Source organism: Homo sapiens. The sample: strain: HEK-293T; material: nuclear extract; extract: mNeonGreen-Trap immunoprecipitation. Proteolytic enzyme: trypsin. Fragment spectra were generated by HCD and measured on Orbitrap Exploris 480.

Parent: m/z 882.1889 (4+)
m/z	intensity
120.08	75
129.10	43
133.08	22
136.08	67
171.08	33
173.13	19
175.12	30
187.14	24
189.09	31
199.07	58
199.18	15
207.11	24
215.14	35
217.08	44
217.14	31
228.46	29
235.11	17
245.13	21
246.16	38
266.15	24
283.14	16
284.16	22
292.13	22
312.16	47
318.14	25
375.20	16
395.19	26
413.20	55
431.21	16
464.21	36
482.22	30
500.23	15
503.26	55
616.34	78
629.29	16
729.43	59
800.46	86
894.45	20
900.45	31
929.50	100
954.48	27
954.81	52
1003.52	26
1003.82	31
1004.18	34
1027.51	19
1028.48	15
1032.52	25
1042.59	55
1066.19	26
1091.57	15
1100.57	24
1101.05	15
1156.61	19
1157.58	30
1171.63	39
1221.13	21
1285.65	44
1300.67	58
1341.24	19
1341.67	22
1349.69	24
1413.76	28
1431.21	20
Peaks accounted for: y8 (929.50), y7 (800.46), y5 (616.34), imm. F (120.08), imm. Y (136.08), y6 (729.43), y11 (1300.67), b2-H2O (199.07), b4-H2O (413.20), y4 (503.26), y9 (1042.59), y23(3+) iso1 (954.81), b3-H2O (312.16), b2 (217.08), y21(2+) (1285.65), y10 (1171.63), y2 (246.16), internal LT (215.14), a2 (189.09), y1 (175.12), y12 (1413.76), y23(3+) (954.48), y26(3+) (1066.19), y25(3+) (1032.52), internal SF-CO (207.11), y22(2+) (1349.69), internal LT-CO (187.14), internal YQ (292.13), y20(2+) (1221.13), y23(2+) (1431.21), y19(2+) (1156.61), internal SF (235.11), y3 (375.20), b4 (431.21), b5-H2O (500.23)
Possible identities: {"ESLTSFYQEEIQERDEKIEELEALLQEAR": "99%"}
Mods: none
Monoisotopic mass: 3524.7159 Da
Precursor mass error: +3.0 ppm
Protein match: Kinesin-like protein KIF20A (KIF20A, O95235)
Position in protein: 631-659
Species: Homo sapiens
Residues the ladder does not order: E1-S2, S5-F6, I11-K17